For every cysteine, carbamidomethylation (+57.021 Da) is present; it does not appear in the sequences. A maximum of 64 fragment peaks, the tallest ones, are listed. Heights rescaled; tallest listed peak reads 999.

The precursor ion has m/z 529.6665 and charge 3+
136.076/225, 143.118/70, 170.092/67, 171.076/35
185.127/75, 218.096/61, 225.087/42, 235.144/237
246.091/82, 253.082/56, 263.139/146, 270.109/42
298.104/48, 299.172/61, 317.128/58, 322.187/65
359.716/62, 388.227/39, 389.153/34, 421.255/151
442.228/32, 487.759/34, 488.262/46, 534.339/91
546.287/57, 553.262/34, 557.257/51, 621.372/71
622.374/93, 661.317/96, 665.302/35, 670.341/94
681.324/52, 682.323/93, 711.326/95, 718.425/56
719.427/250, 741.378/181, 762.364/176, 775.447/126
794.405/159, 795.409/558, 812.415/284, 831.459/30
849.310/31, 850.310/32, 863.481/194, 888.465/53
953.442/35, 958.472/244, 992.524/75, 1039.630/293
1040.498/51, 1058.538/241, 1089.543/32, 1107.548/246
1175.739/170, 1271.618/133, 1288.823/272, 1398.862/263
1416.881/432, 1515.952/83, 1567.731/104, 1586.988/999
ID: AVQLK(+8)PR(+10)PPQGLVR(+10)
Probability: 35%
Other candidates: something else 65%
Observed mass: 1585.978 Da
Explained peaks:
- precursor, 1586.988
- y12, 1416.881
- y9, 1039.630
- y11, 1288.823
- y10, 1175.739
- y13, 1515.952
- y1, 185.127
- a2, 143.118
- b3, 299.172

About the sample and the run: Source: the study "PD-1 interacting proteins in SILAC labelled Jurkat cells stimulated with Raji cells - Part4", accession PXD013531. The sample was taken from Homo sapiens. Sample details: strain: Jurkat T cells with heavy-labelled Raji B cells; material: PD-1-OST affinity-purified complexes from cell lysate; extract: Strep-Tactin affinity purification. Protease used: trypsin. Tandem mass spectra were obtained on Orbitrap Fusion Lumos. Where isotope peaks gave a fragment's charge, it was converted to its singly charged m/z.